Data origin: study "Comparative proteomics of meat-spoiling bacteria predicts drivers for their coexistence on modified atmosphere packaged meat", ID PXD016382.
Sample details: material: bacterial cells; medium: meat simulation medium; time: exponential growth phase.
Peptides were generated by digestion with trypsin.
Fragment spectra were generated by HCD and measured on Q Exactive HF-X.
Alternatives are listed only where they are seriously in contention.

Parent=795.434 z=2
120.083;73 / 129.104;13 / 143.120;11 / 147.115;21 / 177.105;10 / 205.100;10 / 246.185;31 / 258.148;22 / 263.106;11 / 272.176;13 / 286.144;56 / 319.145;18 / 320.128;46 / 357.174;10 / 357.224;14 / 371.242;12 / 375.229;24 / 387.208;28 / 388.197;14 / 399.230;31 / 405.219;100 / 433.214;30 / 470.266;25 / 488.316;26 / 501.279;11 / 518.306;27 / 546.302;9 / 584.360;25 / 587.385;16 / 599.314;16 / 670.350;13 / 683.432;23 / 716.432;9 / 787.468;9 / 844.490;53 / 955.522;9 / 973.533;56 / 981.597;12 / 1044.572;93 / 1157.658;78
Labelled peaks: 120.083 = imm(F); 129.104 = y1-H2O; 147.115 = y1; 246.185 = y2; 263.106 = b2; 286.144 = int(N[Deamidated]GI); 320.128 = b3; 375.229 = y3; 399.230 = int(N[Deamidated]GIL); 405.219 = a4; 433.214 = b4; 488.316 = y4; 518.306 = a5; 546.302 = b5; 587.385 = y5; 716.432 = y6; 787.468 = y7; 844.490 = y8; 955.522 = y9-H2O; 973.533 = y9; 1044.572 = y10; 1157.658 = y11
Putative IDs:
  FN[Deamidated]GILAEGAEVIEVK: 98%
Mods: deamidation on N2 | Calculated mass: 1588.8348 Da | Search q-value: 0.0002 | Source protein: Small ribosomal subunit protein bS6 (rpsF, A0A1D2L7S2) | Species: Brochothrix thermosphacta | Precursor neutral mass: 1588.853 Da | Stretches of unproven order: F1-N2